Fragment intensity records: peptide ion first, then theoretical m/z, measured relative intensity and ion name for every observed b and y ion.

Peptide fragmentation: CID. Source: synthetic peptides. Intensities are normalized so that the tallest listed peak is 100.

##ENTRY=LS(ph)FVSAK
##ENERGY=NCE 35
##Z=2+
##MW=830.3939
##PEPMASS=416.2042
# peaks
1) {147.1128, 8%} "y1"
2) {218.1499, 9%} "y2"
3) {281.0897, 45%} "b2"
4) {305.1819, 72%} "y3"
5) {359.6622, 22%} "y6++"
6) {404.2504, 26%} "y4"
7) {428.1581, 1%} "b3"
8) {527.2265, 19%} "b4"
9) {551.3188, 100%} "y5"
10) {614.2585, 1%} "b5"
11) {685.2957, 2%} "b6"
12) {718.3171, 48%} "y6"
END

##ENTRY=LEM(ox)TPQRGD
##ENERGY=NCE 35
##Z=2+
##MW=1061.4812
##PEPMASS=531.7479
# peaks
1) {191.0663, 2%} "y2"
2) {243.1339, 24%} "b2"
3) {347.1674, 17%} "y3"
4) {390.1693, 18%} "b3"
5) {410.6845, 30%} "y7++"
6) {436.7184, 32%} "b7++"
7) {465.2291, 17%} "b8++"
8) {475.2259, 24%} "y4"
9) {491.2170, 49%} "b4"
10) {572.2787, 100%} "y5"
11) {673.3264, 48%} "y6"
12) {716.3284, 7%} "b6"
13) {820.3618, 53%} "y7"
14) {872.4294, 4%} "b7"
15) {949.4044, 3%} "y8"
END

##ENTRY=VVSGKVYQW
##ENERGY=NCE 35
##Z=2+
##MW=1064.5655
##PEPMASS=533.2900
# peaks
1) {199.1441, 22%} "b2"
2) {205.0972, 13%} "y1"
3) {286.1761, 2%} "b3"
4) {333.1557, 4%} "y2"
5) {431.2451, 3%} "b8++"
6) {434.2216, 2%} "y7++"
7) {471.2926, 3%} "b5"
8) {483.7558, 2%} "y8++"
9) {496.2191, 4%} "y3"
10) {570.3610, 4%} "b6"
11) {595.2875, 2%} "y4"
12) {733.4243, 8%} "b7"
13) {780.4039, 4%} "y6"
14) {861.4828, 38%} "b8"
15) {867.4359, 100%} "y7"
16) {966.5043, 1%} "y8"
END

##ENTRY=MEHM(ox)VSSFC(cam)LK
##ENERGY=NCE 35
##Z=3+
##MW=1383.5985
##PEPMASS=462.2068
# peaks
1) {147.1128, 3%} "y1"
2) {260.1969, 2%} "y2"
3) {261.0904, 5%} "b2"
4) {273.0960, 5%} "b4++"
5) {284.1516, 10%} "y4++"
6) {322.6302, 31%} "b5++"
7) {327.6676, 12%} "y5++"
8) {366.1462, 61%} "b6++"
9) {371.1836, 8%} "y6++"
10) {398.1493, 7%} "b3"
11) {409.6622, 5%} "b7++"
12) {420.2275, 17%} "y3"
13) {494.2355, 5%} "y8++"
14) {545.1847, 10%} "b4"
15) {563.2117, 22%} "b9++"
16) {567.2960, 36%} "y4"
17) {627.2863, 42%} "y10++"
18) {644.2531, 15%} "b5"
19) {654.3279, 100%} "y5"
20) {731.2851, 5%} "b6"
21) {741.3600, 51%} "y6"
22) {840.4284, 3%} "y7"
END

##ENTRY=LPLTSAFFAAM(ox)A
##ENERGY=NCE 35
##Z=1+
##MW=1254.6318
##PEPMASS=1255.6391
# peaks
1) {526.2330, 2%} "y5"
2) {583.3450, 6%} "b6"
3) {673.3014, 11%} "y6"
4) {730.4134, 22%} "b7"
5) {744.3385, 4%} "y7"
6) {831.3705, 9%} "y8"
7) {877.4818, 35%} "b8"
8) {932.4182, 12%} "y9"
9) {948.5189, 58%} "b9"
10) {1019.5560, 84%} "b10"
11) {1045.5023, 4%} "y10"
12) {1142.5551, 8%} "y11"
13) {1166.5914, 100%} "b11"
END

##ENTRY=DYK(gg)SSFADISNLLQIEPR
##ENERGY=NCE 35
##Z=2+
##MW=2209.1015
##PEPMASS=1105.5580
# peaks
1) {401.2143, 2%} "y3"
2) {514.2984, 2%} "y4"
3) {521.2354, 2%} "b3"
4) {608.2675, 1%} "b4"
5) {642.3569, 4%} "y5"
6) {755.4410, 5%} "y6"
7) {842.3679, 1%} "b6"
8) {868.5251, 1%} "y7"
9) {913.4050, 4%} "b7"
10) {966.5129, 2%} "y16++"
11) {969.9758, 100%} "b16++"
12) {982.5680, 2%} "y8"
13) {1028.4320, 1%} "b8"
14) {1048.0446, 5%} "y17++"
15) {1069.6000, 7%} "y9"
16) {1141.5160, 2%} "b9"
17) {1182.6841, 3%} "y10"
18) {1297.7111, 4%} "y11"
19) {1368.7482, 4%} "y12"
20) {1455.6750, 2%} "b12"
21) {1515.8165, 1%} "y13"
22) {1568.7592, 2%} "b13"
23) {1602.8486, 2%} "y14"
24) {1689.8806, 3%} "y15"
25) {1696.8177, 1%} "b14"
26) {1809.9017, 3%} "b15"
27) {1938.9443, 3%} "b16"
END

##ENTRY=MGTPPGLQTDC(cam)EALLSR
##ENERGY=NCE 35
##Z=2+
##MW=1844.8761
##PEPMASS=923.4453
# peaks
1) {654.3279, 1%} "b7"
2) {730.3641, 2%} "y13++"
3) {778.8905, 100%} "y14++"
4) {782.3865, 1%} "b8"
5) {829.4143, 6%} "y15++"
6) {848.4294, 2%} "y7"
7) {963.4564, 1%} "y8"
8) {1064.5040, 4%} "y9"
9) {1192.5626, 5%} "y10"
10) {1362.6682, 1%} "y12"
11) {1459.7209, 3%} "y13"
END

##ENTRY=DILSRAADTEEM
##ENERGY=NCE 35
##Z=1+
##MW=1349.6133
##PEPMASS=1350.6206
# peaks
1) {585.3355, 6%} "b5"
2) {656.3726, 2%} "b6"
3) {727.4097, 24%} "b7"
4) {842.4366, 100%} "b8"
5) {922.3935, 2%} "y8"
6) {943.4843, 2%} "b9"
7) {1009.4255, 3%} "y9"
8) {1072.5270, 16%} "b10"
9) {1122.5095, 4%} "y10"
10) {1201.5696, 22%} "b11"
11) {1235.5936, 78%} "y11"
END